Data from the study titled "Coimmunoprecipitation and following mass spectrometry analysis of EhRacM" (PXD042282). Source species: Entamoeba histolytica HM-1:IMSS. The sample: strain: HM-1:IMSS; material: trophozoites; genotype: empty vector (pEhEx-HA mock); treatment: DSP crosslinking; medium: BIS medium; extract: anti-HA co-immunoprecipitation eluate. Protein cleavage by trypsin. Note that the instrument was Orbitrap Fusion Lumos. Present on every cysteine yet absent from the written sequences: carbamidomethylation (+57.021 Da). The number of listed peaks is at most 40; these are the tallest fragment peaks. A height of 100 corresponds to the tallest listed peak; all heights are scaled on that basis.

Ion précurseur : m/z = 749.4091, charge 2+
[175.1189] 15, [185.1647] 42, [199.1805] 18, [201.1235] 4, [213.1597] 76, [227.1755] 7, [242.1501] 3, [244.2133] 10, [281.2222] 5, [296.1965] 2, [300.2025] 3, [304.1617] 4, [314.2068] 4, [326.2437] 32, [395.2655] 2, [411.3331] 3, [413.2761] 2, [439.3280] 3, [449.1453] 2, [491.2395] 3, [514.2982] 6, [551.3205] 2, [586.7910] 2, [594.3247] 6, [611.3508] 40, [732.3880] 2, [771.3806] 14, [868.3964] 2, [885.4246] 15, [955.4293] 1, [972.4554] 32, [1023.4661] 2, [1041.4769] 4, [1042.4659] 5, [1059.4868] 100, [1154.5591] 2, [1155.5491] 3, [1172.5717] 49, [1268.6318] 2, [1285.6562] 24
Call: LVIISSNCPPLER
ID confidence: firm, 99%
PTMs: only the fixed ones; Elemental formula: C65H112N18O20S; Explained intensity: 94%; Backbone bonds with an ion: 10 of 12; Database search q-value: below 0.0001; Residues whose order the peaks leave open: L1-V2, P10-L11
Annotated peaks:
y1: 175.1189
y2: 304.1617
y4: 514.2982
y5: 611.3508
y6: 771.3806
y7: 885.4246
y8: 972.4554
y9: 1059.4868
y10: 1172.5717
y10^2+: 586.7910
y11: 1285.6562
b2: 213.1597
b3: 326.2437
b4: 439.3280
y5-NH3: 594.3247
y7-NH3: 868.3964
y8-NH3: 955.4293
y9-H2O: 1041.4769
y9-NH3: 1042.4659
y10-H2O: 1154.5591
y10-NH3: 1155.5491
y11-NH3: 1268.6318
a2: 185.1647
a4: 411.3331
internal II-CO: 199.1805
internal IS: 201.1235
internal II: 227.1755
internal IIS-H2O: 296.1965
internal IIS: 314.2068
internal VIIS: 413.2761
internal SSNC: 449.1453